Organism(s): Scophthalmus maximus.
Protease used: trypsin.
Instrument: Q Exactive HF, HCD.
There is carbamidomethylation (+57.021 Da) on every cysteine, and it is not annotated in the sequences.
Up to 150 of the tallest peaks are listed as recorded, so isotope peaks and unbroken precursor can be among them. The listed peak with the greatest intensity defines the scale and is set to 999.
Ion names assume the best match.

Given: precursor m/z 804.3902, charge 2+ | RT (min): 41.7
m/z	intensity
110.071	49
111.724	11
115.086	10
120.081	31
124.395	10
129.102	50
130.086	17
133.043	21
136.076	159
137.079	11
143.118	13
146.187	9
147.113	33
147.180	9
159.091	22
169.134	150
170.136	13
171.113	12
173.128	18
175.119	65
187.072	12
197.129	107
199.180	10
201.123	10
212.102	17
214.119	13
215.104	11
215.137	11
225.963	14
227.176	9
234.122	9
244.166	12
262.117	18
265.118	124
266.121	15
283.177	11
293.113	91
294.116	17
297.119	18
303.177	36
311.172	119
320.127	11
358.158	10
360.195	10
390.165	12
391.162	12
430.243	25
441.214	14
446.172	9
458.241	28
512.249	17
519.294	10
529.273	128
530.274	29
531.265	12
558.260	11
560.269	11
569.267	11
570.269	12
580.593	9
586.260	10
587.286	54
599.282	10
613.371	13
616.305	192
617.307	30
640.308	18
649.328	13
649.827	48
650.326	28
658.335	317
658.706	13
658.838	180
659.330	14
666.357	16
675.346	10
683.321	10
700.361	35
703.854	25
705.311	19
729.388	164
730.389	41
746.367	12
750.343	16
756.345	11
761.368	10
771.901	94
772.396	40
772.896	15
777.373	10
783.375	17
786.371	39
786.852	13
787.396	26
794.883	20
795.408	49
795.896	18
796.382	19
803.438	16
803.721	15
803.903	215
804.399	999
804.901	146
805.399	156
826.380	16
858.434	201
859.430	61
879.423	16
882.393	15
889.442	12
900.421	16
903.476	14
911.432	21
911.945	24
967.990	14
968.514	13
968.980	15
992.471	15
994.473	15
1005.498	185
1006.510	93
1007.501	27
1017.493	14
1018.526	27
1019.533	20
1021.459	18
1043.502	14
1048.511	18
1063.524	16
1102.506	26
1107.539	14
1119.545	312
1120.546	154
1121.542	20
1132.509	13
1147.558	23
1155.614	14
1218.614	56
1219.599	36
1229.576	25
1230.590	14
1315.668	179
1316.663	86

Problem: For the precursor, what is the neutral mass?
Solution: Evaluating 2 × (m/z − 1.00728) gives 1606.766 Da.

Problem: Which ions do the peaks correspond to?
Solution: 175.119 y1 +R, 303.177 y2 +Q, 529.273 y4 +PE, 616.305 y5 +S, 729.388 y6 +L, 858.434 y7 +E, 1005.498 y8 +F, 1119.545 y9 +N, 560.269 y9 2+, 1218.614 y10 +V, 1315.668 y11 +P, 658.335 y11 2+, 293.113 b2 +YE, 390.165 b3 +P, 750.343 b6 +VNF, 992.471 b8 +EL, 512.249 y4-NH3, 599.282 y5-NH3, 1102.506 y9-NH3, 649.328 y11-H2O 2+, 649.827 y11-NH3 2+, 265.118 a2, 169.134 internal-PV-CO, 173.128 internal-LS-CO, 197.129 internal-PV, 201.123 internal-LS, 214.119 internal-VN, 234.122 internal-NF-CO, 262.117 internal-NF, 311.172 internal-PVN, 391.162 internal-NFE, 458.241 internal-PVNF, 587.286 internal-PVNFE, 700.361 internal-PVNFEL, 120.081 imm(F), 136.076 imm(Y), 137.079 imm(Y) 13C, 170.136 internal-PV-CO 13C, 266.121 a2 13C, 294.116 b2 13C, 530.274 y4 13C, 617.307 y5 13C, 650.326 y11-NH3 2+ 13C, 658.838 y11 2+ 13C, 730.389 y6 13C, 859.430 y7 13C, 1006.510 y8 13C, 1120.546 y9 13C, 1121.542 y9 13C2, 1316.663 y11 13C

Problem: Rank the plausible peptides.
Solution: YEPVNFELSPEQR, 0.99

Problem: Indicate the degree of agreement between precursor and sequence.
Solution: The m/z should be 804.3886 in theory, so the error is +1.9 ppm.

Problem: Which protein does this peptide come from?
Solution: Endoplasmic reticulum-Golgi intermediate compartment protein (SMAX5B_009941, A0A2U9BWG0), residues 25 to 37 (shared; other genes: 1).

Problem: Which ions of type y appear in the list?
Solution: y1, y2, y4, y5, y6, y7, y8, y9, y10 and y11.

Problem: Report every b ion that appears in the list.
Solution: b2, b3, b6 and b8.